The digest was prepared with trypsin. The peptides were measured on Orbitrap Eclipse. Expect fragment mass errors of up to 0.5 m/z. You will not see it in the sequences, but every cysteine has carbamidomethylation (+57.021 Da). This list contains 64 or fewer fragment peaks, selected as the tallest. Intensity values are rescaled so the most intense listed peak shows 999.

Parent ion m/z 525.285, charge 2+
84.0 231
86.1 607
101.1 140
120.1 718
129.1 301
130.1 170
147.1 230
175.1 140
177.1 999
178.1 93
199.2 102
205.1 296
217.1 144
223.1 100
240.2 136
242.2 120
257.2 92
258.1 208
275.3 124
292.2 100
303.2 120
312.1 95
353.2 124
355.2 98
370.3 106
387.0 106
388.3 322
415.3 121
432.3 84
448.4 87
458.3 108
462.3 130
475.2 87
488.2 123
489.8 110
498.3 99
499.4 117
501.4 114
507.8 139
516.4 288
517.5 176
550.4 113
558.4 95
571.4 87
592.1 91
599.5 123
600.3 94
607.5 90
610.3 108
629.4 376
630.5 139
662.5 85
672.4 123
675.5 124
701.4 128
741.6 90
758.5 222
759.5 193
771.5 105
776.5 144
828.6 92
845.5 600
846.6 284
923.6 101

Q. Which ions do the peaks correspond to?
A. 147.1 = y1 +K, 275.3 = y2 +Q, 388.3 = y3 +L, 629.4 = y5 +LQ, 758.5 = y6 +E, 845.5 = y7 +S, 205.1 = b2 +GF, 292.2 = b3 +S, 129.1 = y1-H2O, 257.2 = y2-H2O, 258.1 = y2-NH3, 370.3 = y3-H2O, 499.4 = y4-NH3, 177.1 = a2, 86.1 = imm. L/I, 120.1 = imm. F, 630.5 = y5 iso1, 846.6 = y7 iso1

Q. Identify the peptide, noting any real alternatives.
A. GFSELQLQK
Confidence in the match: almost certain
Next best: none

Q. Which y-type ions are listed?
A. y1, y2, y3, y5, y6 and y7.

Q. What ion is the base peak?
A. m/z 177.1 corresponds to a2, i.e. the first 2 residues (GF), charge 1+, minus CO.

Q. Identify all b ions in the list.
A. b2 and b3.